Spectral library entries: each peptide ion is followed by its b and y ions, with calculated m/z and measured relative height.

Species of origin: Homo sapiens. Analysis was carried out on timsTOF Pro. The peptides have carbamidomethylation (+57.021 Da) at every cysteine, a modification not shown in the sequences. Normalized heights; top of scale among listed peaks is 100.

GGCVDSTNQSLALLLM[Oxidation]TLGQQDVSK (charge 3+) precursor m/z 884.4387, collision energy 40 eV
275.081 46 b3
374.149 72 b4
448.240 74 y4
489.176 88 b5
576.208 28 b6
576.299 100 y5
677.256 27 b7
704.357 55 y6
761.379 71 y7
791.299 63 b8
874.463 34 y8
975.511 68 y9
1006.389 76 b10
1119.474 27 b11
1122.546 27 y10
1190.511 89 b12

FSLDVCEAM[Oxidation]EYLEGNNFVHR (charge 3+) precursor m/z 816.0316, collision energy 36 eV
235.108 29 b2
312.178 23 y2
348.192 44 b3
411.246 31 y3
463.219 74 b4
486.736 51 y8(2+)
543.278 43 y9(2+)
558.315 45 y4
562.287 24 b5
624.810 38 y10(2+)
672.358 16 y5
689.331 23 y11(2+)
722.318 5 b6
762.849 22 y12(2+)
786.401 28 y6
798.367 27 y13(2+)
843.422 46 y7
851.360 23 b7
862.888 22 y14(2+)
922.398 11 b8
942.904 100 y15(2+)
972.465 24 y8
992.438 30 y16(2+)
1049.952 69 y17(2+)
1069.433 11 b9
1085.549 23 y9
1106.494 13 y18(2+)
1150.010 31 y19(2+)
1198.475 11 b10
1248.612 5 y10
1361.539 34 b11
1377.655 32 y11

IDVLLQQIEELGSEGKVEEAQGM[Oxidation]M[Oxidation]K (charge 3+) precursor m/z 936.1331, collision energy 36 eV
328.187 30 b3
441.271 100 b4
554.355 28 b5
682.413 16 b6
810.472 49 b7
826.343 9 y7
942.422 68 y17(2+)
1052.599 29 b9
1055.549 7 b19(2+)
1062.993 31 y19(2+)
1127.022 46 y20(2+)
1183.564 28 y21(2+)
1240.106 37 y22(2+)
1289.641 40 y23(2+)

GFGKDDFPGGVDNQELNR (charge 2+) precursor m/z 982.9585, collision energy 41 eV
505.241 96 b5
620.267 96 b6
767.336 79 b7
773.390 71 y6
978.432 71 b10
1044.507 41 y9
1077.500 48 b11
1198.581 73 y11
1460.676 100 y13

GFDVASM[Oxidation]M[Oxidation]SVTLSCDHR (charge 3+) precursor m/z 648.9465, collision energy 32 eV
205.097 32 b2
312.178 29 y2
320.124 39 b3
337.637 28 y5(2+)
419.193 26 b4
427.205 6 y3
444.703 39 y7(2+)
490.230 25 b5
587.235 34 y4
611.271 30 y10(2+)
674.267 56 y5
684.789 33 y11(2+)
724.297 15 b7
728.305 46 y12(2+)
763.823 58 y13(2+)
787.352 19 y6
813.358 18 y14(2+)
870.871 52 y15(2+)
871.332 6 b8
888.399 100 y7
987.468 11 y8
1074.500 36 y9
1221.535 6 y10

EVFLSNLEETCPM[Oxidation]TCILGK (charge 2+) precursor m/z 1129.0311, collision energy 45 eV
204.134 80 y2
229.118 44 b2
317.218 52 y3
376.187 82 b3
430.302 66 y4
489.271 56 b4
576.303 76 b5
590.333 58 y5
690.346 40 b6
691.381 47 y6
803.430 71 b7
838.416 12 y7
932.472 41 b8
935.469 100 y8
1061.515 50 b9
1095.500 23 y9
1162.563 48 b10
1196.547 51 y10
1322.593 28 b11
1325.590 11 y11
1454.632 24 y12

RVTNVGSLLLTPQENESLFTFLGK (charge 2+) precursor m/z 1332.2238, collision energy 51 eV
317.218 100 y3
464.287 53 y4
471.267 48 b4
565.334 79 y5
570.336 61 b5
627.357 48 b6
712.403 38 y6
1154.689 28 b11

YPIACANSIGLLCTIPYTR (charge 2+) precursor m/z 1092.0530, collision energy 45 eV
439.230 43 y3
445.245 67 b4
536.283 100 y4
605.275 37 b5
649.367 67 y5
676.312 41 b6
750.414 49 y6
790.355 24 b7
877.387 53 b8
910.445 14 y7
990.471 26 b9
1023.529 45 y8
1047.493 40 b10
1193.635 32 y10

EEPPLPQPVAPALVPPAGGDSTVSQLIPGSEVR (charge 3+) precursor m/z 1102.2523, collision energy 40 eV
274.187 23 y2
403.230 12 y3
547.283 11 y5
566.282 24 b5
644.336 100 y6
663.335 13 b6
757.420 30 y7
791.393 26 b7
801.410 19 y16(2+)
870.504 22 y8
885.455 24 y18(2+)
933.981 58 y19(2+)
983.516 22 y20(2+)
987.515 14 b9
998.563 4 y9
1058.552 9 b10
1085.595 5 y10
1124.103 35 y23(2+)
1184.663 20 y11
1226.642 24 b12
1257.682 16 y26(2+)
1339.726 11 b13
1370.237 8 y28(2+)
1372.743 8 y13
1438.794 20 b14

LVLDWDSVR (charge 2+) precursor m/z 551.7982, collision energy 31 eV
213.160 70 b2
361.219 58 y3
441.271 34 b4
476.246 51 y4
662.326 59 y5
777.353 33 y6
829.409 7 b7
890.437 100 y7
989.505 32 y8

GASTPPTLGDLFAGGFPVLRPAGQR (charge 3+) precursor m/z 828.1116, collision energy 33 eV
317.146 38 b4
414.198 54 b5
511.251 20 b6
612.299 31 b7
627.857 45 y12(2+)
663.375 58 y13(2+)
725.383 49 b8
736.910 100 y14(2+)
782.404 8 b9
793.452 8 y15(2+)
850.965 47 y16(2+)
879.476 46 y17(2+)
936.018 45 y18(2+)
986.542 33 y19(2+)
993.595 9 y9
1010.515 55 b11
1035.068 40 y20(2+)
1083.595 62 y21(2+)
1090.579 50 b23(2+)
1134.118 60 y22(2+)
1177.634 39 y23(2+)